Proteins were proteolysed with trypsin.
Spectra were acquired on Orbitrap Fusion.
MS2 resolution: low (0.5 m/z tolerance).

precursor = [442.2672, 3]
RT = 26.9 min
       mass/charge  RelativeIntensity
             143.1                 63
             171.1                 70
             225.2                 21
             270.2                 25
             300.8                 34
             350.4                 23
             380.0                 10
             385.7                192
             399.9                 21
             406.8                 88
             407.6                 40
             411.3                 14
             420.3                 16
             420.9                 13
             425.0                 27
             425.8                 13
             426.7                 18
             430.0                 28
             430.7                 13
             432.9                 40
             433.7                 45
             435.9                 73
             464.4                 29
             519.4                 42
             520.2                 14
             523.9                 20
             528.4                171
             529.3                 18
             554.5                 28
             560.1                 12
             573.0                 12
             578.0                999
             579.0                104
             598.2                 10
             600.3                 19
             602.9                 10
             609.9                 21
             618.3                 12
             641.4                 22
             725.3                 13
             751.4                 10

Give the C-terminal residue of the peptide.
K (lysine).

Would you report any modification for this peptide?
The answer is no.

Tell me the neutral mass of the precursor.
Using (m/z − 1.00728) × 3, the mass is 1323.780 Da.

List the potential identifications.
GIVQEVVPLKDK [0.99]

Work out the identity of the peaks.
  143.1 a2
  171.1 b2
  270.2 b3
  300.8 y5²⁺
  350.4 y6²⁺
  385.7 y10³⁺
  399.9 y7²⁺
  464.4 y8²⁺
  519.4 y9-H2O²⁺
  528.4 y9²⁺
  578.0 y10²⁺

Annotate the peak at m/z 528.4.
The m/z 528.4 peak is y9²⁺, meaning the last 9 residues (QEVVPLKDK), charge 2+.

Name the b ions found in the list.
b2 and b3.

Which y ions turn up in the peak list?
y5, y6, y7, y8, y9 and y10.